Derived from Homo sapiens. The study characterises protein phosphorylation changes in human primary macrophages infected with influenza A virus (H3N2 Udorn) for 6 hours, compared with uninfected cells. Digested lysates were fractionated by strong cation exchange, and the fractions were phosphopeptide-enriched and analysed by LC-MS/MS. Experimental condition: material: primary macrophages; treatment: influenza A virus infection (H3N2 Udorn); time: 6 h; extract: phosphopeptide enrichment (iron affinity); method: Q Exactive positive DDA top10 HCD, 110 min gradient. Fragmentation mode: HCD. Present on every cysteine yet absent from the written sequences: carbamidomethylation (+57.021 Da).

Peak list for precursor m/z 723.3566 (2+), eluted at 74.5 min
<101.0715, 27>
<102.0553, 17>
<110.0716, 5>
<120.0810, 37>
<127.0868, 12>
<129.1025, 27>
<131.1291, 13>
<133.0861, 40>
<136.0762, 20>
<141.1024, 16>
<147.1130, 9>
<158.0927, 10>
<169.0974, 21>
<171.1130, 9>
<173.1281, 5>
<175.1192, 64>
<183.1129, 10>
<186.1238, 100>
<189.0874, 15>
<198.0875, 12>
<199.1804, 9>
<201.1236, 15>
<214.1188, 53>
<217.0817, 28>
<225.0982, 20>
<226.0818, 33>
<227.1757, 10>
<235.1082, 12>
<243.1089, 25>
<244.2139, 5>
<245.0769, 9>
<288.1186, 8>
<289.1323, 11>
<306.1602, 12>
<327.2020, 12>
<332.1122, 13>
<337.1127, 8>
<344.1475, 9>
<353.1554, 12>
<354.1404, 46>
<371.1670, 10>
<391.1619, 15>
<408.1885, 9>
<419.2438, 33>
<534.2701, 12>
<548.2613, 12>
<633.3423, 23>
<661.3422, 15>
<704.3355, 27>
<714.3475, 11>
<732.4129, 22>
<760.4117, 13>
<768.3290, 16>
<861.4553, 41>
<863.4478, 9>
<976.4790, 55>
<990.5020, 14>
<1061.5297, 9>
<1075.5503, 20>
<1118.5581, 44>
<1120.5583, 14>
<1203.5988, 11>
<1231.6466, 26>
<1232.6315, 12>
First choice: QNQVDEVVDIMR
How sure: 0.99
Close rivals: none
Formula: C59H100N18O22S; Error: +0.4 ppm; Bond coverage: 10 of 11; Order taken from the database: Q1-N2
Identified fragments: 175.1192 = y1, 306.1602 = y2, 419.2438 = y3, 534.2701 = y4, 633.3423 = y5, 732.4129 = y6, 861.4553 = y7, 976.4790 = y8, 1075.5503 = y9, 1203.5988 = y10, 243.1089 = b2, 371.1670 = b3, 158.0927 = y1-NH3, 289.1323 = y2-NH3, 225.0982 = b2-H2O, 226.0818 = b2-NH3, 353.1554 = b3-H2O, 354.1404 = b3-NH3, 101.0715 = a1, 714.3475 = parent-H2O²⁺, 344.1475 = int. VDE, 102.0553 = Imm-E
Probable second peptide in the scan: NVLGAETVLNQMR (2+, m/z 722.88): 214.1188 = b2, 327.2020 = b3, 548.2613 = y4, 661.3422 = y5, 760.4117 = y6, 990.5020 = y8, 1118.5581 = y10, 1231.6466 = y11